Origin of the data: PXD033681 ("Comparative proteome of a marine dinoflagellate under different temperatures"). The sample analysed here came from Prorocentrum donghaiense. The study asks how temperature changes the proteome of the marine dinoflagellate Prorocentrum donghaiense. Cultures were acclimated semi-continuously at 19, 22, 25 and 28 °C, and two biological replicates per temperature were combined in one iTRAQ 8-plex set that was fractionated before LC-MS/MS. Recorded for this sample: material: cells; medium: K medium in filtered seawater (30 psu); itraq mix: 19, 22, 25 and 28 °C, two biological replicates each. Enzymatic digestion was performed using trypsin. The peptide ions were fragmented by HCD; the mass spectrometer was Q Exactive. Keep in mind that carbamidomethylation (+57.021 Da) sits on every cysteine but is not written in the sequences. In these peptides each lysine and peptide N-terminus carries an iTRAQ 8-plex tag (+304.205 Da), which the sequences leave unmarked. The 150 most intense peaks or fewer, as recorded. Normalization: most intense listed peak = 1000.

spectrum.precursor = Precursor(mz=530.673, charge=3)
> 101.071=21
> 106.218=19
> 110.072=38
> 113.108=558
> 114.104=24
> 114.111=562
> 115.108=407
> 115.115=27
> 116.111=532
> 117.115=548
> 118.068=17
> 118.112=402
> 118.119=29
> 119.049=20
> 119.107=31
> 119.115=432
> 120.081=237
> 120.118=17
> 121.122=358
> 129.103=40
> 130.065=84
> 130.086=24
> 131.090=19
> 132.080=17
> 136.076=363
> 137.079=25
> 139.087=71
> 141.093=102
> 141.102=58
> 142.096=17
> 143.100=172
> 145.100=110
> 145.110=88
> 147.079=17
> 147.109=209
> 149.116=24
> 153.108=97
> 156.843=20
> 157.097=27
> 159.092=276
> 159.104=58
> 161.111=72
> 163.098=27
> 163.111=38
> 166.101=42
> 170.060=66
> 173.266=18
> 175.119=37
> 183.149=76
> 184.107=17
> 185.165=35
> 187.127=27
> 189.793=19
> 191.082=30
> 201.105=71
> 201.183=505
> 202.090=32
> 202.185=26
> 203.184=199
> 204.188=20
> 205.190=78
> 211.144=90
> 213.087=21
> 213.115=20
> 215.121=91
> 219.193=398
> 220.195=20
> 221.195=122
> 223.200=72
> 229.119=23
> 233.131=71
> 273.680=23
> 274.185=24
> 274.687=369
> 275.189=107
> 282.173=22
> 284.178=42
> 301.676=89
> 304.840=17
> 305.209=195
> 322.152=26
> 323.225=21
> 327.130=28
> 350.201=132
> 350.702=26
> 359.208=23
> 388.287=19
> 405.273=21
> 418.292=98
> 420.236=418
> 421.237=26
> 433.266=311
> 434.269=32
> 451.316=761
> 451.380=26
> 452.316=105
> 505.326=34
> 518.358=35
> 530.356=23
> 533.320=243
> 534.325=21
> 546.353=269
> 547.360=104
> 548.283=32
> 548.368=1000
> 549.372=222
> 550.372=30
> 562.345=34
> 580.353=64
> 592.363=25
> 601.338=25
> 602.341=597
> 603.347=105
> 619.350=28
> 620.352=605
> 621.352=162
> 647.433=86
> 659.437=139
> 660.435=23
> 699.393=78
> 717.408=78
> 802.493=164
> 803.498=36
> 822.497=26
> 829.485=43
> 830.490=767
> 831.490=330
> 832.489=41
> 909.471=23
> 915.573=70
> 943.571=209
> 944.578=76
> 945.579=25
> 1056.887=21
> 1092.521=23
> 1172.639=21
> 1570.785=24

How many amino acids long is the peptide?
9 amino acid residues.

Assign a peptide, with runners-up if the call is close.
  DLSPLLVPK (very strong)

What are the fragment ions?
[(451.316, "y1"), (548.368, "y2"), (274.687, "y2(2+)"), (647.433, "y3"), (420.236, "b1"), (533.320, "b2"), (620.352, "b3"), (717.408, "b4"), (830.490, "b5"), (943.571, "b6"), (530.356, "y2-H2O"), (602.341, "b3-H2O"), (699.393, "b4-H2O"), (505.326, "a2"), (592.363, "a3"), (802.493, "a5"), (915.573, "a6"), (183.149, "internal PL-CO"), (211.144, "internal PL"), (305.209, "cleaved tag"), (113.108, "reporter ion"), (114.104, "reporter ion"), (114.111, "reporter ion"), (115.108, "reporter ion"), (115.115, "reporter ion"), (116.111, "reporter ion"), (117.115, "reporter ion"), (118.112, "reporter ion"), (118.119, "reporter ion"), (119.107, "reporter ion"), (119.115, "reporter ion"), (120.118, "reporter ion"), (121.122, "reporter ion"), (275.189, "y2(2+) iso1"), (421.237, "b1 iso1"), (452.316, "y1 iso1"), (534.325, "b2 iso1"), (549.372, "y2 iso1"), (550.372, "y2 iso2"), (603.347, "b3-H2O iso1"), (621.352, "b3 iso1"), (803.498, "a5 iso1"), (831.490, "b5 iso1"), (832.489, "b5 iso2"), (944.578, "b6 iso1"), (945.579, "b6 iso2")]

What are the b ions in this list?
b1, b2, b3, b4, b5 and b6.

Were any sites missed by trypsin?
No missed cleavages.

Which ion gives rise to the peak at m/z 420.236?
The signal at m/z 420.236 is annotated b1: the first residue (D), charge 1+.

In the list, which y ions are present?
y1, y2 and y3.